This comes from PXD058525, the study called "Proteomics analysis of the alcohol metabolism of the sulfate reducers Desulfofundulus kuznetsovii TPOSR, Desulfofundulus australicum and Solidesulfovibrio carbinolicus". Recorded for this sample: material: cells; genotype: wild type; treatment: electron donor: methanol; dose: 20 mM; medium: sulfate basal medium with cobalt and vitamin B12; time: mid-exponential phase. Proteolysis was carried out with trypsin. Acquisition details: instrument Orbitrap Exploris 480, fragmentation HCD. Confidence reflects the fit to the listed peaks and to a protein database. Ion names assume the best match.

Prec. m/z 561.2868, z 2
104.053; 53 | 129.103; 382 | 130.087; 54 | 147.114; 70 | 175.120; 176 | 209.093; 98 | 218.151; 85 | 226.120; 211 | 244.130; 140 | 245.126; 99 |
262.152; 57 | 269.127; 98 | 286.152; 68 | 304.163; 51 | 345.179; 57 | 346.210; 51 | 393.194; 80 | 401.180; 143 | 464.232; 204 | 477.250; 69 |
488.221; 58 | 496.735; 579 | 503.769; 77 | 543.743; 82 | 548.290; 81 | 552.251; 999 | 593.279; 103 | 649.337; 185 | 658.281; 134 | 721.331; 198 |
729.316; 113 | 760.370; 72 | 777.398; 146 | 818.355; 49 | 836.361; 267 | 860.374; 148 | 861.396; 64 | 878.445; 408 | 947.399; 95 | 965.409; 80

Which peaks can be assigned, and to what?
104.053,imm. M
129.103,y1-H2O
130.087,y1-NH3
147.114,y1
218.151,y2
226.120,b2-H2O
244.130,b2
345.179,b3
346.210,y3
477.250,y4
503.769,y9++
548.290,y5
649.337,y6
760.370,y7-NH3
777.398,y7
878.445,y8

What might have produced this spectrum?
DKTQTAMQAK - 99%
Another precursor seems to contribute: ERDQEAMSR [z=2] - y1 175.120, y2 262.152, b2 286.152, y3 393.194, b3 401.180, y4 464.232, y5 593.279, b5 658.281, y6 721.331, b6 729.316, y7 836.361, b8 947.399